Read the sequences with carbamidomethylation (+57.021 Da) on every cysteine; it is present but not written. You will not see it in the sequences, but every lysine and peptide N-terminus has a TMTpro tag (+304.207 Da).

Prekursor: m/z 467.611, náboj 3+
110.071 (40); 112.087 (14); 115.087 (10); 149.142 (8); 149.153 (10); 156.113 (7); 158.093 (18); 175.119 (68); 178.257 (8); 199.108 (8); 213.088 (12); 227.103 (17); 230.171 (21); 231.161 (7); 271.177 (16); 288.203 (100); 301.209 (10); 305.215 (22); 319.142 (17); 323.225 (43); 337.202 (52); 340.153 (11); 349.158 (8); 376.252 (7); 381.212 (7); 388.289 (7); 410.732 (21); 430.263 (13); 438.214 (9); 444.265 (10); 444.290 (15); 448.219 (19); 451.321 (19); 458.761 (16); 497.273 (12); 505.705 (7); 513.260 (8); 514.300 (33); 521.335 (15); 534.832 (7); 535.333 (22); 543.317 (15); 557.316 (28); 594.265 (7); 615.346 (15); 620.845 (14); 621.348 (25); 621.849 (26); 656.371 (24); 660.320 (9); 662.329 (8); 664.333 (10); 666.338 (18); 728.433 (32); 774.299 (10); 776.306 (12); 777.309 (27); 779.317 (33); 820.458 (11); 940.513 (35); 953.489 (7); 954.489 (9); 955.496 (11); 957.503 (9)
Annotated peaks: immonium R-NH3 112.087; y1-NH3 158.093; y1 175.119; b1++ 231.161; y2-NH3 271.177; y2 288.203; whole tag 305.215; b3++ 337.202; b5++ 444.265; y4-NH3 497.273; y4 514.300; b7++ 557.316; y5 615.346; b3-NH3 656.371; y6 728.433; y8 940.513
Peptide candidates:
1) RPDITPELR [99%]
Calculated mass: 1399.8108 Da
Matched intensity: 42%
Bond coverage: 6 of 8
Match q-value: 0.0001
Neutral mass: 1399.811 Da
Residues the ladder does not order: P2-D3, P6-E7

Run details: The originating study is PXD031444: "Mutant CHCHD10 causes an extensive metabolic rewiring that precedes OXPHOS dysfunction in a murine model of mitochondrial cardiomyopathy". The sample originates from Mus musculus. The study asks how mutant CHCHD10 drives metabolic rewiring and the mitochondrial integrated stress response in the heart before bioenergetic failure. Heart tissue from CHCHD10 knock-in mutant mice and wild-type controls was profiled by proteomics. Sample details: material: heart. The digesting enzyme was trypsin. Setup: Orbitrap Fusion Lumos, HCD.